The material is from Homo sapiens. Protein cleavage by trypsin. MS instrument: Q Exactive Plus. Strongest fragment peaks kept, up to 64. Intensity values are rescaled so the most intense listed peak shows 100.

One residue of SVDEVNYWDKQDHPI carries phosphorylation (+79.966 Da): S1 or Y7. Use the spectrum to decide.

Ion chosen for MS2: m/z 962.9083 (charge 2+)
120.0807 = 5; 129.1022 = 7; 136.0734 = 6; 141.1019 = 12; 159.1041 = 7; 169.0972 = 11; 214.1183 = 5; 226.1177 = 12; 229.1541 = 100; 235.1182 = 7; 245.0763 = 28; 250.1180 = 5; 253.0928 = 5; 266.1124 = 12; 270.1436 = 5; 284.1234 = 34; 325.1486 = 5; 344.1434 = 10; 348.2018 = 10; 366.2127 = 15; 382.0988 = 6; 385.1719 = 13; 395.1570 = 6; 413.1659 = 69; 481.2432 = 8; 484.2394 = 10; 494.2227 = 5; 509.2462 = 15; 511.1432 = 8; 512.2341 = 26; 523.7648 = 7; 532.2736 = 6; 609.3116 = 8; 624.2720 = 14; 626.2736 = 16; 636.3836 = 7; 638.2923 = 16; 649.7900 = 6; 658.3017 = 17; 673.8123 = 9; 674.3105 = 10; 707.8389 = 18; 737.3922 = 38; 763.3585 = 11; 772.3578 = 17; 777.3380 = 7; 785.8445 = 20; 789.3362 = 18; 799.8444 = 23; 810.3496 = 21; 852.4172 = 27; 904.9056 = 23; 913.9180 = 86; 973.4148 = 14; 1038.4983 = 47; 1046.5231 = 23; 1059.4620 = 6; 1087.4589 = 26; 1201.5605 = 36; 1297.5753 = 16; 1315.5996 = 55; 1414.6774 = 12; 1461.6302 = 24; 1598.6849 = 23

Checked against y11²⁺ at 707.8389, y9 at 1201.5605 and y10 at 1315.5996: S1 fits, no fit for Y7. So it is S1: S(ph)VDEVNYWDKQDHPI.

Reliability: 0.99
Peak annotations: 229.1541 y2; 366.2127 y3; 481.2432 y4; 737.3922 y6; 852.4172 y7; 1038.4983 y8; 1201.5605 y9; 1315.5996 y10; 658.3017 y10²⁺; 1414.6774 y11; 707.8389 y11²⁺; 772.3578 y12²⁺; 382.0988 b3; 511.1432 b4; 348.2018 y3-H2O; 649.7900 y10-NH3²⁺; 763.3585 y12-H2O²⁺; 169.0972 b2-H3PO4; 284.1234 b3-H3PO4; 413.1659 b4-H3PO4; 512.2341 b5-H3PO4; 626.2736 b6-H3PO4; 789.3362 b7-H3PO4; 1461.6302 b12-H3PO4; 1598.6849 b13-H3PO4; 799.8444 b13-H3PO4²⁺; 913.9180 prec-H3PO4²⁺; 214.1183 VN internal; 235.1182 HP internal; 245.0763 DE internal; 253.0928 DH internal; 344.1434 VDE internal; 509.2462 KQDH internal; 136.0734 immonium Y